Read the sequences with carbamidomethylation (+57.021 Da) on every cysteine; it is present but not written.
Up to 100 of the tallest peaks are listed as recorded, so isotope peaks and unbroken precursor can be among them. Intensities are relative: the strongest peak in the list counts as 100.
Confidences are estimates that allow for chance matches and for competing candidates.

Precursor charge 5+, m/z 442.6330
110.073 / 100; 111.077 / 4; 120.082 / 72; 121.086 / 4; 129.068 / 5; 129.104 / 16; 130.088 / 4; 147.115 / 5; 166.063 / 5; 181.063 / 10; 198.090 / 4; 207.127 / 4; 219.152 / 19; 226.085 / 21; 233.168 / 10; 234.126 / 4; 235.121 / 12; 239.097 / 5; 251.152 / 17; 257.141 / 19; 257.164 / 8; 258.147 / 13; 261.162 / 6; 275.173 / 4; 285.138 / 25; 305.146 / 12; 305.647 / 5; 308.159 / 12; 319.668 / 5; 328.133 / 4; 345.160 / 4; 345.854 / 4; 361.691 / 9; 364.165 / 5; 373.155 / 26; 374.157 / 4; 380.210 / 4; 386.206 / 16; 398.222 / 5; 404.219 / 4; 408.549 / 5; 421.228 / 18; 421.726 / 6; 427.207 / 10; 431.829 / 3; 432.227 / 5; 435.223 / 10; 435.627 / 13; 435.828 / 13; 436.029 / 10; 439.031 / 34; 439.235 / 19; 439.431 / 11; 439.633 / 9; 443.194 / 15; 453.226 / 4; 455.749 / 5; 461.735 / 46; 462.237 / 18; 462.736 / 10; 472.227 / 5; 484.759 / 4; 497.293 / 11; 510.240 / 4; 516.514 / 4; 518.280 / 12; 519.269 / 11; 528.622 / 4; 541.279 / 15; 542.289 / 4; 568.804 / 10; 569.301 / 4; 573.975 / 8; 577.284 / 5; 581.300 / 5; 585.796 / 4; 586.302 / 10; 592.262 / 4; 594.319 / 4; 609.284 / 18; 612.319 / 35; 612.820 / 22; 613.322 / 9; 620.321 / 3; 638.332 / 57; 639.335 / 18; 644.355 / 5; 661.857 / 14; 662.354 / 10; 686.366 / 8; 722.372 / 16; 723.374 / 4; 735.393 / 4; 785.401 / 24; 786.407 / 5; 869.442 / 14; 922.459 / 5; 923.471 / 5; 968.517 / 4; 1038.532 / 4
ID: [+42.0106]-SNFVHLFVSTLHFPHEQK
P(correct): 0.99
Modified residues: acetylation on the N-terminus; Formula: C104H149N27O27; Matched intensity: 77%; Protein: Torsin-1B (TOR1B, O14657); Location: 133-150; Taxon: Homo sapiens
Peak labels: 110.073 [imm(H)], 120.082 [imm(F)], 638.332 [y5], 461.735 [y7²⁺], 612.319 [y10²⁺], 439.031 [p-H2O⁵⁺], 373.155 [b3-H2O], 285.138 [int HF], 785.401 [y6], 612.820 [y10²⁺ M+1], 226.085 [b2-H2O], 439.235 [p-NH3⁵⁺], 257.141 [int HF-CO], 462.237 [y7²⁺ M+1], 609.284 [b5-H2O], 639.335 [y5 M+1], 251.152 [int HL], 722.372 [b6-H2O], 129.104 [y1-H2O], 386.206 [y3-H2O], 541.279 [y4], 869.442 [b7-H2O], 661.857 [y11²⁺], 305.146 [b5-H2O²⁺], 518.280 [y8²⁺], 235.121 [int PH], 308.159 [y7³⁺], 497.293 [int FVHL], 568.804 [y9²⁺], 435.223 [b7-H2O²⁺], 662.354 [y11²⁺ M+1], 462.736 [y7²⁺ M+2], 233.168 [int LF-CO], 613.322 [y10²⁺ M+2], 361.691 [b6-H2O²⁺], 257.164 [y2-H2O], 573.975 [y14³⁺], 261.162 [int LF], 147.115 [y1], 319.668 [y5²⁺], 786.407 [y6 M+1], 305.647 [b5-H2O²⁺ M+1], 644.355 [b11²⁺], 472.227 [b4-H2O], 408.549 [y10³⁺], 398.222 [int HLF], 922.459 [y7], 364.165 [int PHE], 735.393 [y12²⁺], 569.301 [y9²⁺ M+1], 130.088 [y1-NH3], 453.226 [y7-NH3²⁺], 968.517 [b8-H2O], 723.374 [b6-H2O M+1], 404.219 [y3], 111.077 [imm(H) M+1], 275.173 [y2], 374.157 [b3-H2O M+1], 484.759 [b8-H2O²⁺], 207.127 [int PH-CO], 345.854 [y8³⁺], 121.086 [imm(F) M+1], 620.321 [y5-H2O]

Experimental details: Derived from Homo sapiens. Digest: trypsin. Fragmentation used: HCD.